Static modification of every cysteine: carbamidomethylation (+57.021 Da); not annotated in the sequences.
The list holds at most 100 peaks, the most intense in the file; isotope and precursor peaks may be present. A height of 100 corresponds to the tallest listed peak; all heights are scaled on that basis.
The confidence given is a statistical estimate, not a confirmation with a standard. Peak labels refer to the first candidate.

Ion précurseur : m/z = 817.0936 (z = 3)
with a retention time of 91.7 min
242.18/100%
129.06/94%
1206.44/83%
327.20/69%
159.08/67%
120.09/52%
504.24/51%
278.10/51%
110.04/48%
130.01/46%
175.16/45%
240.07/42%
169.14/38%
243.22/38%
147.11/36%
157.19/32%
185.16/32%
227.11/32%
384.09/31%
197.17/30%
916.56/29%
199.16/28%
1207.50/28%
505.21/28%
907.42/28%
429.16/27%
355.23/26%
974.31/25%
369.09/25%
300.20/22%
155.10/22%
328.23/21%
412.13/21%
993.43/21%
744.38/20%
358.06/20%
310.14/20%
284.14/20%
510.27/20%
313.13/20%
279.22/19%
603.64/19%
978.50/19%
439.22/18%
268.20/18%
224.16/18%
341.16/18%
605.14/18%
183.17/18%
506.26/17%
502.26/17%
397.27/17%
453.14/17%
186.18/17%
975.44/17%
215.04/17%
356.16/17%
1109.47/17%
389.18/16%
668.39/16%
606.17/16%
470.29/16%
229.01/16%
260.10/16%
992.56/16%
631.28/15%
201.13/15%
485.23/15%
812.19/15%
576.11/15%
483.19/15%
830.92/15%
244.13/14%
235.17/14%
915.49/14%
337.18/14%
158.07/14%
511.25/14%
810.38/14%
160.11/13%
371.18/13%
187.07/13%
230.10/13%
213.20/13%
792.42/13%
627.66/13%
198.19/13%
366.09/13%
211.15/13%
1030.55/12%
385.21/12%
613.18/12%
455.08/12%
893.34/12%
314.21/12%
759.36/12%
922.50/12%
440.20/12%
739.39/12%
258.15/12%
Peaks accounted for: y1 +K 147.11 | y2 +M 278.10 | y4 +PE 504.24 | y5 +T 605.14 | b2 +SP 185.16 | b4 +GI 355.23 | b5 +K 483.19 | b8 +PVI 792.42 | b10 +EA 992.56 | y1-H2O 129.06 | y2-H2O 260.10 | y3-H2O 389.18 | b3-H2O 224.16 | b4-H2O 337.18 | a2 157.19 | b3 or b5 2+ 242.18 | Imm-H 110.04 | Imm-W 159.08
Ranking: {"SPGIKPVIEAWIEHTWTPEMK": "99%"}
Modifications: none
Monoisotopic mass: 2448.2512 Da
Precursor mass error: +3.2 ppm
Intensity explained: 28%
Cleavages seen: 9 of 20
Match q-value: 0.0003
Protein match: Uncharacterized protein (SPN3US_0099, G5DEJ2)
Species: Salmonella phage

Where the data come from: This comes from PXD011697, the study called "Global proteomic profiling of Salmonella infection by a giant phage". Source organism: Salmonella phage SPN3US. Experimental condition: material: cells; medium: M9CA medium with glucose. The sample was digested using trypsin. MS instrument: Orbitrap Fusion Lumos. Fragment masses are of low resolution, good to about 0.5 m/z.